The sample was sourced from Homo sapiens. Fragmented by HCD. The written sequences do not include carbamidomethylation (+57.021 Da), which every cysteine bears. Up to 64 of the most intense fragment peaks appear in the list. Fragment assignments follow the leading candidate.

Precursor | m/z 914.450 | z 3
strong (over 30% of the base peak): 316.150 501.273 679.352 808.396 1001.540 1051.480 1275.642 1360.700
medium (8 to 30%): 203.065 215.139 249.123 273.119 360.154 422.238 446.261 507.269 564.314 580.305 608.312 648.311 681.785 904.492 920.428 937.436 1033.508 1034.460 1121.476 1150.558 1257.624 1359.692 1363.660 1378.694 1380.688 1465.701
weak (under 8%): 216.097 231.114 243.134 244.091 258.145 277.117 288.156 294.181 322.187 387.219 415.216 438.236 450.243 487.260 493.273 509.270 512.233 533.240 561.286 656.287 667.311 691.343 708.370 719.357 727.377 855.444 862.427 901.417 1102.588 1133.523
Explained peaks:
322.187: y2 +FR
450.243: y3 +Q
507.269: y4 +G
608.312: y5 +T
679.352: y6 +A
808.396: y7 +E
937.436: y8 +E
1051.480: y9 +N
1150.558: y10 +V
1465.701: y13 +SDL
920.428: y8-NH3
1034.460: y9-NH3
1133.523: y10-NH3
316.150: internal SDL
415.216: internal SDLV
Match: DTGFYTLHVIKSDLVNEEATGQFR via the M+1 peak, 90%
Share of listed intensity explained: 35% | Cleavages seen: 10 of 23 | Protein's organism: Homo sapiens | Measured neutral mass: 2740.328 Da (M+1 peak)